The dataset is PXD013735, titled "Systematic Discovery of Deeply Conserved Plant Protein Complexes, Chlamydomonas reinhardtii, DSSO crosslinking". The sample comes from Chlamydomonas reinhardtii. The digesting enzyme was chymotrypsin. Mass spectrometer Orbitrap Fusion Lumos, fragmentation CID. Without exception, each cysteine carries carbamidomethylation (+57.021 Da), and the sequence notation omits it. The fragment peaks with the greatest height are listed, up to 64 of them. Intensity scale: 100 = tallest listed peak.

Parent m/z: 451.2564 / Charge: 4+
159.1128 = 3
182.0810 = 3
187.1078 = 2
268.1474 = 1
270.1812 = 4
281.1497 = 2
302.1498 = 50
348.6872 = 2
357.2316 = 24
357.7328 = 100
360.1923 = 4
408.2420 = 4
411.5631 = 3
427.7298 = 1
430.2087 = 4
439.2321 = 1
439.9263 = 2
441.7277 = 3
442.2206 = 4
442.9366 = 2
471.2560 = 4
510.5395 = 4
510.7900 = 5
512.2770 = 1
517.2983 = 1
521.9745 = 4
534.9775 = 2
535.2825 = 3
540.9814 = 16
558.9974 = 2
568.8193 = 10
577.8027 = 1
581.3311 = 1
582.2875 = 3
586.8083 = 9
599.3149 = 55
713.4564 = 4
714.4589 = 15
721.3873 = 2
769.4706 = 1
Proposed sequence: RLLEEQGRVVRGGLGY
Certainty: 90%
Runners-up: n/a
Mods: none; Error: +0.3 ppm; Matched intensity: 7%; Cleavages seen: 4 of 15; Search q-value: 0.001; Species: Chlamydomonas reinhardtii; Measured neutral mass: 1800.996 Da; Order taken from the database: R1-E5, G7-L14
Ion assignments:
- b15(3+), 540.9814
- b14(3+), 521.9745
- y1, 182.0810
- y11(2+), 581.3311
- y10(2+), 517.2983